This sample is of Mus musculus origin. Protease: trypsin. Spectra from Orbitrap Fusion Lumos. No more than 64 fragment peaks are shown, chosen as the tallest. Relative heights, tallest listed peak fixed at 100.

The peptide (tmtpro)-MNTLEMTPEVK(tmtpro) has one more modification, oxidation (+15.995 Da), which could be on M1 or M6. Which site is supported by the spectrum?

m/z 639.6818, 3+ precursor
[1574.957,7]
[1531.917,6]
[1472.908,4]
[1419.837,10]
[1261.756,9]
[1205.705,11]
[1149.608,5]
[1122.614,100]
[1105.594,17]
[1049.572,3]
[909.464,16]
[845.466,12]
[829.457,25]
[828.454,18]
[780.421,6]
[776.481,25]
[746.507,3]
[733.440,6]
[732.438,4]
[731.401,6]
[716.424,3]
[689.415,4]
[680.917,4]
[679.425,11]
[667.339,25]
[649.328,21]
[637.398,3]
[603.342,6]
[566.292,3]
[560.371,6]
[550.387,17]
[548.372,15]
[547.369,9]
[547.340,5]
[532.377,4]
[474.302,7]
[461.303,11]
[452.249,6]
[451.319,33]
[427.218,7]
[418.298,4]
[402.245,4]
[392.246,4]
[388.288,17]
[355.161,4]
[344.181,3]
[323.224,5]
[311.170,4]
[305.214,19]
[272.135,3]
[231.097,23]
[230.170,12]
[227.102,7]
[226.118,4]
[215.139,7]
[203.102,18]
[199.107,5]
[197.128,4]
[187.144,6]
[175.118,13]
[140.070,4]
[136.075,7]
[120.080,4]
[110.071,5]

The observation of b1 at 452.249, b3 at 667.339 and b5 at 909.464 is consistent with M1 and inconsistent with M6. The site is M1: (tmtpro)-M(ox)NTLEMTPEVK(tmtpro).

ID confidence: high
Marked peaks:
  305.214 tag ion
  344.181 TLE internal
  427.218 TPEV internal
  451.319 y1
  452.249 b1
  532.377 y2-H2O
  550.387 y2
  566.292 b2
  603.342 b3-CH4SO
  649.328 b3-H2O
  667.339 b3
  679.425 y3
  716.424 b4-CH4SO
  776.481 y4
  780.421 b4
  845.466 b5-CH4SO
  909.464 b5